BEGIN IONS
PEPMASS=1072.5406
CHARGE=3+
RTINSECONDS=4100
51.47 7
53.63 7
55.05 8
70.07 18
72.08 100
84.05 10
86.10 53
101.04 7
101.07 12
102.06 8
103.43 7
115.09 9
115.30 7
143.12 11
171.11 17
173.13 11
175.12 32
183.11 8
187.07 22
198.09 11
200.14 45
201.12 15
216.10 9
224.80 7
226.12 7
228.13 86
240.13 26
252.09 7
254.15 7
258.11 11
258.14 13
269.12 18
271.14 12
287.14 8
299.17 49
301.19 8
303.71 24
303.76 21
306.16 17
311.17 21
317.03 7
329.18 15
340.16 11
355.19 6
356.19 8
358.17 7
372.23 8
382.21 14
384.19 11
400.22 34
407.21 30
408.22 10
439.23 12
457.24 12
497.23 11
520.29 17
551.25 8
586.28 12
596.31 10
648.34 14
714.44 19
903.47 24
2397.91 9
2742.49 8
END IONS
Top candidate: NLATGEEVEVGEAVGTVAAQSIGEPGTQLTMR with an M+1 precursor (very likely, 90%)
Chemical formula: C134H224N38O51S
Theoretical neutral mass: 3213.5823 Da
Intensity explained: 77%
Protein match: DNA-directed RNA polymerase subunit beta' (rpoC, A0A3F3H2A3)
Species: Fructobacillus tropaeoli
Neutral mass: 3214.600 Da (M+1 peak)
Fragment assignments: Imm-P at 70.07, Imm-V at 72.08, Imm-E-18 at 84.05, Imm-L/I at 86.10, Imm-Q at 101.07, Imm-E at 102.06, int. AV-28 at 143.12, int. AV at 171.11, int. TV-28 at 173.13, y1 at 175.12, int. TV-18 at 183.11, int. GE at 187.07, int. QS-18 at 198.09, a2 at 200.14, int. TV at 201.12, int. QS at 216.10, b2 at 228.13, int. VGT-18 at 240.13, int. GEA at 258.11, int. VGT at 258.14, int. AQS-18 at 269.12, int. AAQ at 271.14, int. AQS at 287.14, b3 at 299.17, y2 at 306.16, int. QSI-18 at 311.17, int. QSI at 329.18, int. AAQS at 358.17, b4-18 at 382.21, int. PGTQ at 384.19, b4 at 400.22, y3 at 407.21, b5-18 at 439.23, b5 at 457.24, y4 at 520.29, b6 at 586.28, y5 at 648.34, y8 at 903.47

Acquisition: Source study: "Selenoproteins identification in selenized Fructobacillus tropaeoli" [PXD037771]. The sample was taken from Fructobacillus tropaeoli. Sample details: strain: CRL 2034; material: cell-free extract; medium: MRSf; time: 24 h growth; extract: size-exclusion chromatography selenium peak fraction, trypsin digest. Digestion was done with trypsin. The instrument in this experiment was Q Exactive HF; ions were fragmented by HCD.